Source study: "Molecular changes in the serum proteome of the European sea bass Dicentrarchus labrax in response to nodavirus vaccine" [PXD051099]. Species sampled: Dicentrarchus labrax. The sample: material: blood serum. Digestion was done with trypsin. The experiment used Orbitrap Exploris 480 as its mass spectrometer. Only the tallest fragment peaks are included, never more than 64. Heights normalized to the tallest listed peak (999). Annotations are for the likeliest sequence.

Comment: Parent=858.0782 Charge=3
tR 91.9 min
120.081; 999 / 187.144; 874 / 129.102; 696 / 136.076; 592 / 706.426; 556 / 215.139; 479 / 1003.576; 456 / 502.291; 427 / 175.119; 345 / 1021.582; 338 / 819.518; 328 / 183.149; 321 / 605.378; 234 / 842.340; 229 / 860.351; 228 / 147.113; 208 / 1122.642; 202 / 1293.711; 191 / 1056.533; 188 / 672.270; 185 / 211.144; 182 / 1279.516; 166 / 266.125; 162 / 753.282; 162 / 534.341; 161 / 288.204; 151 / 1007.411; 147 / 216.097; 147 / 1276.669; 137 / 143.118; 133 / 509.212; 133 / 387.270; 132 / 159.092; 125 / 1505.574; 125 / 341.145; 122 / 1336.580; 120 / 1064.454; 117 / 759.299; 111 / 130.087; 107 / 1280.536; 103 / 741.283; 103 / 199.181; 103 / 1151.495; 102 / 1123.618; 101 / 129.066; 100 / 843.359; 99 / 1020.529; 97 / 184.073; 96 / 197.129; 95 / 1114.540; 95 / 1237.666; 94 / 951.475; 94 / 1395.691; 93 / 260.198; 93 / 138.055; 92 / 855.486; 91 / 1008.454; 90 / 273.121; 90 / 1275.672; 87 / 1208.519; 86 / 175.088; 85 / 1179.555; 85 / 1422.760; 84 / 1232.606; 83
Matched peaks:
* 129.102 = y1-18
* 130.087 = y1-17
* 136.076 = imm. Y
* 147.113 = y1
* 187.144 = a2
* 197.129 = b2-18
* 215.139 = b2
* 260.198 = y2
* 1056.533 = y18^2
* 1179.555 = y20^2
* 1232.606 = y11
Top candidate: TLMDPIITEYYAKHTADM[Dioxidation]DALK
Match confidence: long shot, 35%
Next best: none
Precursor neutral mass: 2571.213 Da